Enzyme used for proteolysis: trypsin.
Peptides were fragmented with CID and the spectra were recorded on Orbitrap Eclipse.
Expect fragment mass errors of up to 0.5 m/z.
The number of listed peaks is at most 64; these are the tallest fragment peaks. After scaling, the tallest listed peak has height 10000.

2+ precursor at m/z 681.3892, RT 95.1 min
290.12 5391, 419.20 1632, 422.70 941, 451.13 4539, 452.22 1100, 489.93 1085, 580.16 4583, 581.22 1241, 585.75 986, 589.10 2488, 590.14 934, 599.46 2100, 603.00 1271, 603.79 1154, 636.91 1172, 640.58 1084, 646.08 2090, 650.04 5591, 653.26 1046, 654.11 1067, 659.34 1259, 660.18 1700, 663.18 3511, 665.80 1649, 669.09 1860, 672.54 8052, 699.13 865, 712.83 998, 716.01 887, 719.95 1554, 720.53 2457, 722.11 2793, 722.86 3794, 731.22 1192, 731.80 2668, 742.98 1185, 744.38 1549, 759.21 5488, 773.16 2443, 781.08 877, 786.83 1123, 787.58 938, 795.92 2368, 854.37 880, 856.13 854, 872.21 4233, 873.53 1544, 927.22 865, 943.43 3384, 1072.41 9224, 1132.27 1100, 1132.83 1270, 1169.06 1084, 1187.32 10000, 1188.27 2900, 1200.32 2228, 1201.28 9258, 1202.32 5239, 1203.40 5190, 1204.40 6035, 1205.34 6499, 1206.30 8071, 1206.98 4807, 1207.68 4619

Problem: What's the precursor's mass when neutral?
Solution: 1360.764 Da = 2 × (m/z − 1.00728).

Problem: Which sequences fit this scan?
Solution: [+304.2071]-NGLGLIAEDR
Match confidence: 99%

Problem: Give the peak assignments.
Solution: y_2+ (290.12), y_4+ (489.93), y_5+ (603.00), y_6+ (716.01), y_7+ (773.16), b_3+ (589.10), b_4+ (646.08), b_5+ (759.21), b_6+ (872.21), b_8+ (1072.41), b_9+ (1187.32), y_6-NH3+ (699.13), b_6-H2O+ (854.37), b_1+ or y_3+ (419.20), y_9+ or b_7+ (943.43), precursor-H2O++ (672.54), b_3+ iso1 (590.14), b_9+ iso1 (1188.27)

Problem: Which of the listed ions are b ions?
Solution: b3, b4, b5, b6, b8 and b9.